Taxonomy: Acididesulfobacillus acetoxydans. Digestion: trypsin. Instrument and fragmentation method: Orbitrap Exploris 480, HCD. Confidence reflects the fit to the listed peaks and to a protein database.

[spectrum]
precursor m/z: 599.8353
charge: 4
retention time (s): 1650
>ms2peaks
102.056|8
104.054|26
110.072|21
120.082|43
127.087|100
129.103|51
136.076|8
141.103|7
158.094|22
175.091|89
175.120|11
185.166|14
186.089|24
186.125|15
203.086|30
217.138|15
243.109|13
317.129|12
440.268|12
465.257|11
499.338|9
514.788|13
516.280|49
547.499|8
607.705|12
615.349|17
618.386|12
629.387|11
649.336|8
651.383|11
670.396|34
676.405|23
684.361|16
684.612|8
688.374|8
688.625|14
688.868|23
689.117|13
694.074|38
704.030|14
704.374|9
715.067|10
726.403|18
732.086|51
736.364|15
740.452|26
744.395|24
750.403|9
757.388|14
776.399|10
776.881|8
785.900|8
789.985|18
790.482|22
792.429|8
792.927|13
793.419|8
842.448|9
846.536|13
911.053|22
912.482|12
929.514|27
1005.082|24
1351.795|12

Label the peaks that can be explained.
- y5+, 516.280
- y6+ +V, 615.349
- y7+ +E, 744.395
- y9+ +GK, 929.514
- y9++, 465.257
- y10++ +V, 514.788
- y13+ +PLL, 1351.795
- y13++, 676.405
- y14++ +K, 740.452
- y15++ +V, 789.985
- y16++ +L, 846.536
- y17++ +E, 911.053
- y17+++, 607.705
- y18+++ +M, 651.383
- y19++ +G, 1005.082
- y19+++, 670.396
- y20+++ +A, 694.074
- y21+++ +N, 732.086
- b2+ +AM, 203.086
- b3+ +N, 317.129
- y1-H2O+, 129.103
- y2-H2O+, 186.125
- y9-NH3+, 912.482
- a2+, 175.091
- internal NA-CO, 158.094
- internal NA, 186.089
- internal NAG, 243.109
- imm E, 102.056
- imm M, 104.054
- y15++ iso1, 790.482

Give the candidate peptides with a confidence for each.
AMNAGMELVKPLLVGKEVPSQGK (prob. 0.99)

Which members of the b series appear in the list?
b2 and b3.

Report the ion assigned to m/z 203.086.
What appears at m/z 203.086 is b2+, namely the first 2 residues (AM), charge 1+.